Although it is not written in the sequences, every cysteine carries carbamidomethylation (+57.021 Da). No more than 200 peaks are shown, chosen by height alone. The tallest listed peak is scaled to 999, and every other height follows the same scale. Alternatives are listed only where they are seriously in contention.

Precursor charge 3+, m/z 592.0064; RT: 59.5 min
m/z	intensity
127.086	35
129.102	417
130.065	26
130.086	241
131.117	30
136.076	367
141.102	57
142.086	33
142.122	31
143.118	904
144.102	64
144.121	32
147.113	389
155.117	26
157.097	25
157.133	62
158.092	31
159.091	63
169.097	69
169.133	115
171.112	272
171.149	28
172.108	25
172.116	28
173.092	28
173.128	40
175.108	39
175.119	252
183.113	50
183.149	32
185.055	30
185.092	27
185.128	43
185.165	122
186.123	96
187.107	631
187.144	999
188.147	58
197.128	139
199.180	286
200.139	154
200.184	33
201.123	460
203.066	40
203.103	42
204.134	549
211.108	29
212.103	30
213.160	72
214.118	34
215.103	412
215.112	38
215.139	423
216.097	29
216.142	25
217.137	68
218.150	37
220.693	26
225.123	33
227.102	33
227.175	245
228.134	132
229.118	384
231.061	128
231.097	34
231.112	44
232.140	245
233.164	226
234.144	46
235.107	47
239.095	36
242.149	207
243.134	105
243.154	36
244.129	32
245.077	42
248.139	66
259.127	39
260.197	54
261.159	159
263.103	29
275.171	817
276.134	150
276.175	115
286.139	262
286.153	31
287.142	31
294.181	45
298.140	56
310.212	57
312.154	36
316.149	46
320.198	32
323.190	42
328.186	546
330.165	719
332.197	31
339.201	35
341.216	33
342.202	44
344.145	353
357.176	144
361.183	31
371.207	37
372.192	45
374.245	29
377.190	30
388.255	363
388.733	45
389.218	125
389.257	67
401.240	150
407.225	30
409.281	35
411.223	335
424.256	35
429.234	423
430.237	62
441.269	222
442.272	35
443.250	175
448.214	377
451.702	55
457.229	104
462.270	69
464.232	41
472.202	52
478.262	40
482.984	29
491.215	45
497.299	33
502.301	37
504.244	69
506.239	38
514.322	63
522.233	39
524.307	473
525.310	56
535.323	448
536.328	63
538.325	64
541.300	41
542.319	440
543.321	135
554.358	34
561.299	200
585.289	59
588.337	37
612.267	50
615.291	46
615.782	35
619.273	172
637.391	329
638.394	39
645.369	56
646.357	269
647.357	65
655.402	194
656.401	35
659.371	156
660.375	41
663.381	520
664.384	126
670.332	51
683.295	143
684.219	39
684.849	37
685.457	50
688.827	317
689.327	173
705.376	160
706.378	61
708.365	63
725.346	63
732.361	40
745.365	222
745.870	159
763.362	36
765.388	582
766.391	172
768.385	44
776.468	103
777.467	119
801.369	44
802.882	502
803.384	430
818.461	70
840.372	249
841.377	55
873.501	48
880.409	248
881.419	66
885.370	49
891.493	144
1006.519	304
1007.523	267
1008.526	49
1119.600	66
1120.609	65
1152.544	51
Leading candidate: TIDVLLIDDIQFIAGK
Probability correct: 0.99
Close rivals: none in contention
PTMs: none
Chemical formula: C82H136N18O25
Precursor error: +2.8 ppm
Bonds covered: 14 of 15
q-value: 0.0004
Source protein: Chromosomal replication initiator protein DnaA (dnaA, F4LR73)
Position in protein: 212-227
Observed mass: 1772.997 Da
Residues the ladder does not order: T1-I2
Fragment matches:
- y1-H2O, 129.102
- y1-NH3, 130.086
- y1, 147.113
- IA-CO internal, 157.133
- IA internal, 185.128
- VL-CO internal, 185.165
- y2-H2O, 186.123
- y2-NH3, 187.107
- a2, 187.144
- a2 M+1, 188.147
- b2-H2O, 197.128
- LL-CO internal, 199.180
- LL-CO internal M+1, 200.184
- ID-CO internal, 201.123
- DD-CO internal, 203.066
- y2, 204.134
- VL internal, 213.160
- DV internal, 215.103
- b2, 215.139
- b2 M+1, 216.142
- LL internal, 227.175
- ID internal, 229.118
- DD internal, 231.061
- FI-CO internal, 233.164
- IQ internal, 242.149
- IQ internal M+1, 243.154
- QF-CO internal, 248.139
- FI internal, 261.159
- y3, 275.171
- QF internal, 276.134
- y3 M+1, 276.175
- b3-H2O, 312.154
- IDV internal, 328.186
- b3, 330.165
- y6++, 332.197
- LID internal, 342.202
- IDD internal, 344.145
- DIQ internal, 357.176
- y4, 388.255
- y7++, 388.733
- IQF internal, 389.218
- y4 M+1, 389.257
- a4, 401.240
- b4-H2O, 411.223
- b4, 429.234
- b4 M+1, 430.237
- IDVL internal, 441.269
- IDVL internal M+1, 442.272
- LIDD internal, 457.229
- DDIQ internal, 472.202
- IQFI internal, 502.301
- DIQF internal, 504.244
- a5, 514.322
- b5-H2O, 524.307
- b5-H2O M+1, 525.310
- y5, 535.323
- y5 M+1, 536.328
- b5, 542.319
- b5 M+1, 543.321
- b6-H2O, 637.391
- b6-H2O M+1, 638.394
- y6-NH3, 646.357
- y6-NH3 M+1, 647.357
- b6, 655.402
- b6 M+1, 656.401
- y6, 663.381
- y6 M+1, 664.384
- y7, 776.468
- y8, 891.493
- y9, 1006.519
- y9 M+1, 1007.523
- y9 M+2, 1008.526
- y10, 1119.600
- y10 M+1, 1120.609

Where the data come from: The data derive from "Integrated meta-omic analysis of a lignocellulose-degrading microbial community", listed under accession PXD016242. Digestion: trypsin. Measured on Q Exactive (HCD).